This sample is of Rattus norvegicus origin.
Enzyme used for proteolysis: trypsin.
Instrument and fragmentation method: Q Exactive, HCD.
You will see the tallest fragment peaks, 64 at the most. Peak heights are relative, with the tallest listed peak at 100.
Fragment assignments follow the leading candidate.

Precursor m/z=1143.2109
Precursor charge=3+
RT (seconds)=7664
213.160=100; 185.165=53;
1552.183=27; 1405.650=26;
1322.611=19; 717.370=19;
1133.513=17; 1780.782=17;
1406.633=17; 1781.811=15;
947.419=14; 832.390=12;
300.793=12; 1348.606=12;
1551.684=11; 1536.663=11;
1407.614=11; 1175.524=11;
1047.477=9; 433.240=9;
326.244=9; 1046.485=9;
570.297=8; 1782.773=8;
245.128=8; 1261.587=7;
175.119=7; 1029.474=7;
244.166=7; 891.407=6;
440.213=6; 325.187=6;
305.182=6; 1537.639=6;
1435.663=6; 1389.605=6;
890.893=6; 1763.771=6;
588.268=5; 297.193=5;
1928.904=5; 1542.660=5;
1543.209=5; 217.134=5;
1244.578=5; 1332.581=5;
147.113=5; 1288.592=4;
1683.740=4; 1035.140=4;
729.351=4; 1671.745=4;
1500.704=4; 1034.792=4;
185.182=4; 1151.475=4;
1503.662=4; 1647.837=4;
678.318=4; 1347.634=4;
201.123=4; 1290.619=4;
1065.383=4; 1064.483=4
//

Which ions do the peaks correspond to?
147.113	y1
305.182	y3
433.240	y4
570.297	y5
717.370	y6
832.390	y7
947.419	y8
1046.485	y9
1133.513	y10
1261.587	y11
1348.606	y12
1405.650	y13
1536.663	y14
1683.740	y15
1780.782	y16
890.893	y16++
1389.605	y24++
1551.684	y28++
1034.792	y28+++
213.160	b2
326.244	b3
1647.837	b15
1029.474	y9-NH3
1244.578	y11-NH3
1763.771	y16-NH3
1542.660	y28-H2O++
1543.209	y28-NH3++
1347.634	b25-NH3++
185.165	a2
217.134	int FP-CO
245.128	int FP
325.187	int LPGG
440.213	int PGGID
1552.183	y28++ 13C

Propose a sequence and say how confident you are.
LVLPGGIDTHTHMQFPFMGSQSVDDFHQGTK
Estimated confidence: 0.99